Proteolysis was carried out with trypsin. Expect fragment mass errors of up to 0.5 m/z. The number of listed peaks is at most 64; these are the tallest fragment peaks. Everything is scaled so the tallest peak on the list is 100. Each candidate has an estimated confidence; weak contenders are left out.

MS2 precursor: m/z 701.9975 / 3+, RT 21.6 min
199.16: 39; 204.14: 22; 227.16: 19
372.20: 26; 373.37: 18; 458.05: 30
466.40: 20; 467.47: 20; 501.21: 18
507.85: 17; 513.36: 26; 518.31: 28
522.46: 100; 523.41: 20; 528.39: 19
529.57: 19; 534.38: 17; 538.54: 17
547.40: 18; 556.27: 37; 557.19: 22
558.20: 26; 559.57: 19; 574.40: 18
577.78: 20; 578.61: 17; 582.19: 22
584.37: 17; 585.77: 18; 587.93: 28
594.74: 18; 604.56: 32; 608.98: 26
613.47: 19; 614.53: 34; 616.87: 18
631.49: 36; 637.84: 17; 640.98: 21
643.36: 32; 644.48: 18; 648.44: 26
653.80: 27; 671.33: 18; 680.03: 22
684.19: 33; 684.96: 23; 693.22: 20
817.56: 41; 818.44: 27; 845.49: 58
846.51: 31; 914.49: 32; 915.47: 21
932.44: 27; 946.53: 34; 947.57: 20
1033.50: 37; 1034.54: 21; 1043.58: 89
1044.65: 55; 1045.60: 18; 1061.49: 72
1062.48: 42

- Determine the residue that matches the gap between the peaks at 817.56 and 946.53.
  The step is 128.97; glutamate (E) has residue mass 129.04 and matches it.

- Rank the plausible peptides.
  GRGTPSSSDSEPEGELGKEGK
Match confidence: 0.99

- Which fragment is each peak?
  204.14: y2, 372.20: b4, 518.31: y5, 522.46: y10^2, 556.27: b6, 631.49: y6, 643.36: b7, 817.56: y8, 845.49: b9, 846.51: b9+i, 932.44: b10, 946.53: y9, 947.57: y9+i, 1043.58: y10, 1044.65: y10+i, 1061.49: b11, 1062.48: b11+i

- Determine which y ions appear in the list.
  y2, y5, y6, y8, y9 and y10.